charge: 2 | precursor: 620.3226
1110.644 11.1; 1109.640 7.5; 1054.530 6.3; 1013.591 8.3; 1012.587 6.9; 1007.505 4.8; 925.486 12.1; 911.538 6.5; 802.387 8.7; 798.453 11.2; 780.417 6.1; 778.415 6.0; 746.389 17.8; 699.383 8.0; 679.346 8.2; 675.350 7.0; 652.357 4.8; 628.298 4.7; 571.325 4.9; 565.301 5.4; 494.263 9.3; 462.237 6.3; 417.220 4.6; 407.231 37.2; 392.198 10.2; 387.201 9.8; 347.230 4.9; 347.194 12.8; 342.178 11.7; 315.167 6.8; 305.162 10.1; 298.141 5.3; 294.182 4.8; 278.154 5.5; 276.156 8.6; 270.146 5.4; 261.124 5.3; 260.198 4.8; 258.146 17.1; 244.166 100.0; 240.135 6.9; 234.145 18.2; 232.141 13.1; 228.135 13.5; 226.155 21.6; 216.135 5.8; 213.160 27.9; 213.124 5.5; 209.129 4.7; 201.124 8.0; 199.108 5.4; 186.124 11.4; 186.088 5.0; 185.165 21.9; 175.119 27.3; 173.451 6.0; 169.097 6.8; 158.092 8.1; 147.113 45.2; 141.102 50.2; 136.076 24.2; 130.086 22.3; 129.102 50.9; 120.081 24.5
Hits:
1. (cam)-KEFVNAFAEK: 60%
2. K(cam)EFVNAFAEK: 30%
The site of the modification is ambiguous.
Source protein: DNA-binding protein HU 1 (hupA, D5RAC4)
Taxon: Fusobacterium nucleatum
Neutral mass: 1238.631 Da
Annotated peaks for the leading candidate: Imm-F (120.081); y1-H2O (129.102); y1-NH3 (130.086); y1 (147.113); b1 (186.124); y2-H2O (258.146); y2 (276.156); b2-NH3 (298.141); b2 (315.167); y3 (347.194); b3 (462.237); y4 (494.263); y5 (565.301); b5 (675.350); y6 (679.346); b6 (746.389); y7 (778.415); y8 (925.486); y9 (1054.530)

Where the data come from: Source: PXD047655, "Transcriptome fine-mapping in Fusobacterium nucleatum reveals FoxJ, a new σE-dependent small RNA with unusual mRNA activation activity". The sample originates from Fusobacterium nucleatum subsp. nucleatum ATCC 23726. Recorded for this sample: strain: ATCC 23726; material: cells; genome: NZ_CP028109.1. The protease used was trypsin. Acquisition details: instrument Orbitrap Fusion, fragmentation HCD.